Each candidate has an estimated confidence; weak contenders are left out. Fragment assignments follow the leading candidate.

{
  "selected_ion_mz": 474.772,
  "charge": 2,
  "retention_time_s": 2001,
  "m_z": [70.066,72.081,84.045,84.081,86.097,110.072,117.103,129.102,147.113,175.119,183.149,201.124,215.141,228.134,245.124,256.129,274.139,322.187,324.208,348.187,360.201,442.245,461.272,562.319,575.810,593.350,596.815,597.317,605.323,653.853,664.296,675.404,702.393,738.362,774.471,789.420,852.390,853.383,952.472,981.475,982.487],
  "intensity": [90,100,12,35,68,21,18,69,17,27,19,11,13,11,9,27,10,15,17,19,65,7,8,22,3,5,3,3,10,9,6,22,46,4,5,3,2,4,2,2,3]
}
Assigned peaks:
- 147.113: y1 +K
- 348.187: y3 +SN
- 461.272: y4 +I
- 562.319: y5 +T
- 675.404: y6 +L
- 774.471: y7 +V
- 274.139: b3 +SSV
- 129.102: y1-H2O
- 256.129: b3-H2O
- 72.081: imm(V)
- 84.081: imm(K-NH3)
- 86.097: imm(L/I)
Leading candidate: SSVLTISNK (near certain)
Theoretical neutral mass: 947.5288 Da; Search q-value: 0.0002; Source protein: Nuclear pore complex protein Nup214 (Nup214, Q80U93); Position in protein: 39-47; Protein's organism: Mus musculus; Measured neutral mass: 947.529 Da; Residues the ladder does not order: S7-N8

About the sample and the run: Taxonomy: Mus musculus. Experimental condition: material: nuclear extract; extract: GFP-trap immunoprecipitate. Enzymatic digestion was performed using trypsin. The fragmentation method was HCD, and the measurements were made on Q Exactive HF-X.